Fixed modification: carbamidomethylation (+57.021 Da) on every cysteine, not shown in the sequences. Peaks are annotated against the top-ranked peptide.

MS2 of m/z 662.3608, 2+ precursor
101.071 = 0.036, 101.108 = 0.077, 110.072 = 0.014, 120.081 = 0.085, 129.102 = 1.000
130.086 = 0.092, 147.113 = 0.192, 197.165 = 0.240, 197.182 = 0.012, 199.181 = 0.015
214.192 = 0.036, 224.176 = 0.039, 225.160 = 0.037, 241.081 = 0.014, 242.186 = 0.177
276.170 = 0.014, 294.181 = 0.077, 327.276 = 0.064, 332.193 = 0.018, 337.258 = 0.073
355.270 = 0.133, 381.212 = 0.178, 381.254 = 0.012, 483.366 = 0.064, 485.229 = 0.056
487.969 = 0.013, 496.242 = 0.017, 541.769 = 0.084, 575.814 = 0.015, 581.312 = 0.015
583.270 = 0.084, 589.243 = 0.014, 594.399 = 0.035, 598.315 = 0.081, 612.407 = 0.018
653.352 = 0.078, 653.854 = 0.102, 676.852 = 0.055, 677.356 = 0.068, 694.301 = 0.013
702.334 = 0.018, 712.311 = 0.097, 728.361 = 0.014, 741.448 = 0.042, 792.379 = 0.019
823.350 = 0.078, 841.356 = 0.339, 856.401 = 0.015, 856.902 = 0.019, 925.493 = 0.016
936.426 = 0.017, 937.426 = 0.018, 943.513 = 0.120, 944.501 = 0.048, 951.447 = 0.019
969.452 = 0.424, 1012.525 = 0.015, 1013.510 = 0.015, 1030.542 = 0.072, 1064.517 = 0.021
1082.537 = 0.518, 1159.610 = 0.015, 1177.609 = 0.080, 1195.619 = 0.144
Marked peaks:
147.113: y1+ +K
294.181: y2+ +F
381.212: y3+ +S
496.242: y4+ +D
583.270: y5+ +S
712.311: y6+ +E
841.356: y7+ +E
969.452: y8+ +K
485.229: y8++
1082.537: y9+ +I
541.769: y9++
1195.619: y10+ +I
598.315: y10++
242.186: b2+ +KI
355.270: b3+ +I
483.366: b4+ +K
612.407: b5+ +E
741.448: b6+ +E
943.513: b8+ +SD
1030.542: b9+ +S
1177.609: b10+ +F
129.102: y1-H2O+
130.086: y1-NH3+
276.170: y2-H2O+
694.301: y6-H2O+
823.350: y7-H2O+
951.447: y8-H2O+
1064.517: y9-H2O+
224.176: b2-H2O+
225.160: b2-NH3+
337.258: b3-H2O+
594.399: b5-H2O+
925.493: b8-H2O+
1012.525: b9-H2O+
1013.510: b9-NH3+
101.108: a1+
214.192: a2+
327.276: a3+
653.352: p-H2O++
653.854: p-NH3++
120.081: imm. F
Candidate peptides:
#1 KIIKEESDSFK (confidence 0.99)
Chemical formula: C59H98N14O20 | Precursor error: -0.9 ppm | Backbone bonds with an ion: 10 of 10 | From protein: Remodeling and spacing factor 1 (RSF1, Q96T23) | Species: Homo sapiens | Measured neutral mass: 1322.707 Da | Residues whose order the peaks leave open: none

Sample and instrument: The biological source of the sample is Homo sapiens. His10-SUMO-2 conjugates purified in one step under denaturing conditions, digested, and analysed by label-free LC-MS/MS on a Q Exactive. Cleaved with trypsin. Fragmentation technique: HCD.